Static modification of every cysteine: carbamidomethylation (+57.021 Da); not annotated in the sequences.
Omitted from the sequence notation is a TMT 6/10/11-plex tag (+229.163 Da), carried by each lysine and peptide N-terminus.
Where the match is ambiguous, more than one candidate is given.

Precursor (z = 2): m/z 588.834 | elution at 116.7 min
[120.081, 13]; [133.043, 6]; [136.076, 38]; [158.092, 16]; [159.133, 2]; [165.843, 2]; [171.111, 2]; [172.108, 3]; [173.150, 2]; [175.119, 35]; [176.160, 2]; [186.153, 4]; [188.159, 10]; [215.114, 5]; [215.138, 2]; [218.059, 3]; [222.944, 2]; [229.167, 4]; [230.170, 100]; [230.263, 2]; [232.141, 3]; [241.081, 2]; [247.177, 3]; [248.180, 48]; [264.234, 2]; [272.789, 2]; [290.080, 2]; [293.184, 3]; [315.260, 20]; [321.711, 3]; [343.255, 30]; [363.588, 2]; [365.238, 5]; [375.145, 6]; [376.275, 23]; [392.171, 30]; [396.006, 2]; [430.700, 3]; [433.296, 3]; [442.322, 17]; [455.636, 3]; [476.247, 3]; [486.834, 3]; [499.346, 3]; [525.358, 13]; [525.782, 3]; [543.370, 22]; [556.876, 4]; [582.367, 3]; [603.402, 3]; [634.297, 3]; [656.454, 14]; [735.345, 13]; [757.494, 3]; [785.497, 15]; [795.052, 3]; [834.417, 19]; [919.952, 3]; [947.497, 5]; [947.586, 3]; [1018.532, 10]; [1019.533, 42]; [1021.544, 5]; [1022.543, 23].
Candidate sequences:
1) LVTIECGR, probability 99%
Molecular formula: C47[13C]4H90N13[15N]O15S; Bonds covered: 7 of 7; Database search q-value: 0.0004; Taxon: Homo sapiens; Neutral mass: 1175.653 Da; Order not shown by the fragments: none
Interpreted peaks:
[120.081, 13] ?; [133.043, 6] immonium C(cam); [136.076, 38] ?; [158.092, 16] y1-NH3; [159.133, 2] ?; [165.843, 2] ?; [171.111, 2] ?; [172.108, 3] ?; [173.150, 2] ?; [175.119, 35] y1; [176.160, 2] ?; [186.153, 4] ?; [188.159, 10] ?; [215.114, 5] y2-NH3; [215.138, 2] ?; [218.059, 3] ?; [222.944, 2] ?; [229.167, 4] ?; [230.170, 100] intact tag; [230.263, 2] ?; [232.141, 3] y2; [241.081, 2] ?; [247.177, 3] ?; [248.180, 48] ?; [264.234, 2] ?; [272.789, 2] ?; [290.080, 2] ?; [293.184, 3] ?; [315.260, 20] a1; [321.711, 3] ?; [343.255, 30] b1; [363.588, 2] ?; [365.238, 5] ?; [375.145, 6] y3-NH3; [376.275, 23] ?; [392.171, 30] y3; [396.006, 2] ?; [430.700, 3] ?; [433.296, 3] ?; [442.322, 17] b2; [455.636, 3] ?; [476.247, 3] ?; [486.834, 3] ?; [499.346, 3] ?; [525.358, 13] b3-H2O; [525.782, 3] ?; [543.370, 22] b3; [556.876, 4] ?; [582.367, 3] ?; [603.402, 3] ?; [634.297, 3] y5; [656.454, 14] b4; [735.345, 13] y6; [757.494, 3] ?; [785.497, 15] b5; [795.052, 3] ?; [834.417, 19] y7; [919.952, 3] ?; [947.497, 5] ?; [947.586, 3] ?; [1018.532, 10] ?; [1019.533, 42] ?; [1021.544, 5] ?; [1022.543, 23] ?.

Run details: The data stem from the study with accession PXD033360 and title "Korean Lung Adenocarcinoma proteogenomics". Taxon: Homo sapiens. Experimental condition: material: lung tissue; clinical group: never-smoker lung adenocarcinoma without EGFR or ALK alteration; extract: tryptic peptides, high-pH reversed-phase fraction, global proteome; fraction: 5. The enzyme used for digestion was trypsin. Mass spectrometer Q Exactive, fragmentation HCD.